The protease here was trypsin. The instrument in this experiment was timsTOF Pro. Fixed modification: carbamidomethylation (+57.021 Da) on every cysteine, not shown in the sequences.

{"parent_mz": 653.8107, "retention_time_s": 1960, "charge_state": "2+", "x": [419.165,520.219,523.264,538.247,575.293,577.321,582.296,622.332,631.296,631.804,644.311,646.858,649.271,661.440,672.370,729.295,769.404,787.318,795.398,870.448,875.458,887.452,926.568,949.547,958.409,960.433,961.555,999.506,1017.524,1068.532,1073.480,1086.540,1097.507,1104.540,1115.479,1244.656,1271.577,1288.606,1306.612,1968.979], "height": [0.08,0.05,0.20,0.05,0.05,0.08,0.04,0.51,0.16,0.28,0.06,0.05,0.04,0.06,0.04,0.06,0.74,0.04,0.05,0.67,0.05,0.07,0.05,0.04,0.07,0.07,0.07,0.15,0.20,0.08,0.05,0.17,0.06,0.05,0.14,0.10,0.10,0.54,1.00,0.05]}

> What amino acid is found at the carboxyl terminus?
R, that is, arginine.

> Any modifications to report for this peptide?
No reportable modification.

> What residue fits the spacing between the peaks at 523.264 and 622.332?
gap=99.068; residue=valine (V); residue mass=99.068

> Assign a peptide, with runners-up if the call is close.
  DSSFTFVSNFR (near certain)

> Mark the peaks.
1306.612 (parent) | 769.404 (y6) | 870.448 (y7) | 622.332 (y5) | 1017.524 (y8) | 523.264 (y4) | 1086.540 (y9-18) | 999.506 (y8-18) | 1115.479 (b10-17) | 1104.540 (y9)

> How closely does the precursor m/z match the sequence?
The expected m/z is 653.8068, making the error +6.0 ppm.

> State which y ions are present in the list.
y4, y5, y6, y7, y8 and y9.